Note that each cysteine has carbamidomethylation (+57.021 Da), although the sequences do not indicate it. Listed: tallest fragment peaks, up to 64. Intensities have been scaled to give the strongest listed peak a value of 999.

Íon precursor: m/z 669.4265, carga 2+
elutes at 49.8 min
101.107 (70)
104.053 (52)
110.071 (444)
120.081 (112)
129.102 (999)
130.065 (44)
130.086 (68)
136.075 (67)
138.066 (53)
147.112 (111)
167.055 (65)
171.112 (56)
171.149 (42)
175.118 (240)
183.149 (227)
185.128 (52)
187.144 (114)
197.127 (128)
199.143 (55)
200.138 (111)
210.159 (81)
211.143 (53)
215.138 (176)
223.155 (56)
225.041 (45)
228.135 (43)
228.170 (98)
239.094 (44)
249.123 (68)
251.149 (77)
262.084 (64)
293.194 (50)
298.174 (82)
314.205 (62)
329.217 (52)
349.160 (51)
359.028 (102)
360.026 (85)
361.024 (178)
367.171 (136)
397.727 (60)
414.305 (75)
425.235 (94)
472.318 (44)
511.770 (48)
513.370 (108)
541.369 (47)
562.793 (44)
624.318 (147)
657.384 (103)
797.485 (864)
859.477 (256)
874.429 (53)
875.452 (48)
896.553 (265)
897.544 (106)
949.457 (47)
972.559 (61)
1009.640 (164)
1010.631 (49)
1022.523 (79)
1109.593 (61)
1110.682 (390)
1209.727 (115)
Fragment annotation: 175.118 [y1], 472.318 [y4], 797.485 [y7], 896.553 [y8], 1009.640 [y9], 1110.682 [y10], 228.170 [b2], 329.217 [b3], 541.369 [b5], 210.159 [b2-18], 211.143 [b2-17], 101.107 [a1], 314.205 [internal VTI], 425.235 [internal VPVE]
ID: KVTIVPVEVVVR, probability 99%
Formula: C62H112N16O16 | Calculated mass: 1336.8442 Da | Precursor error: -4.3 ppm | Intensity explained: 31% | Cleavages seen: 6 of 11 | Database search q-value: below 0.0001 | Protein's organism: Nitrospira moscoviensis | Observed mass: 1336.838 Da | Order not shown by the fragments: K1-V2, P6-E8

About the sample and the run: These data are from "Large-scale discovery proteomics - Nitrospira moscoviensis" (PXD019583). Sample: Nitrospira moscoviensis. Sample conditions: run type: fraction series; strain: M-1; genome: NZ_CP011801.1; material: cells; medium: NOB mineral salts medium with nitrite; setting: membrane bioreactor, steady state; extract: soluble protein fraction, high pH reversed-phase fractionated; fraction: high pH fraction 6. Proteolysis was carried out with trypsin. Mass spectrometer: Q Exactive.